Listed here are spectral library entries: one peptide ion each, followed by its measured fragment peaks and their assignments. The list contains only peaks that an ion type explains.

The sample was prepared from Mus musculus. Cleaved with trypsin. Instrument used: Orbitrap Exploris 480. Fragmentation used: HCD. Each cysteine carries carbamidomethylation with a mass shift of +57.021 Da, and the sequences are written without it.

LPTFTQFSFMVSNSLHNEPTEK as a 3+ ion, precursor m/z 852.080
```text
#1 (110.071 36) (imm. H)
#2 (120.081 100) (imm. F)
#3 (129.102 36) (y1-H2O)
#4 (130.086 21) (y1-NH3)
#5 (147.112 27) (y1)
#6 (171.113 28) (internal PT-CO)
#7 (181.097 20) (internal PT-H2O)
#8 (183.149 33) (a2)
#9 (199.107 27) (internal PT)
#10 (211.144 26) (b2)
#11 (221.128 20) (internal TF-CO)
#12 (230.113 27) (internal TQ)
#13 (249.123 15) (internal TF)
#14 (312.189 16) (b3)
#15 (377.182 12) (internal FTQ)
#16 (427.703 14) (y7++)
#17 (474.256 61) (y4)
#18 (628.295 12) (y11++)
#19 (717.340 35) (y6)
#20 (854.399 47) (y7)
#21 (967.482 13) (y8)
#22 (1054.520 19) (y9)
#23 (1069.535 13) (b9)
#24 (1168.560 18) (y10)
#25 (1255.591 54) (y11)
#26 (1354.657 24) (y12)
#27 (1485.700 14) (y13)
```
Confidence in the match: very high, 99%

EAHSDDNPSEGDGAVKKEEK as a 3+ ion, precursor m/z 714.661
```text
#1 (110.071 92) (imm. H)
#2 (129.102 100) (y1-H2O)
#3 (147.113 32) (y1)
#4 (258.145 38) (y2-H2O)
#5 (276.155 36) (y2)
#6 (338.146 64) (b3)
#7 (376.629 23) (b7-NH3++)
#8 (405.196 33) (y3)
#9 (444.757 43) (y8++)
#10 (515.275 27) (y4-H2O)
#11 (530.786 42) (y10++)
#12 (533.291 46) (y4)
#13 (637.224 21) (b6-H2O)
#14 (647.965 54) (y18+++)
#15 (661.390 54) (y5)
#16 (687.347 69) (y13++)
#17 (708.653 52) (parent-H2O+++)
#18 (751.268 75) (b7-H2O)
#19 (752.246 41) (b7-NH3)
#20 (769.273 96) (b7)
#21 (888.518 56) (y8)
#22 (902.912 59) (y17++)
#23 (1060.560 67) (y10)
```
Confidence in the match: high, 90%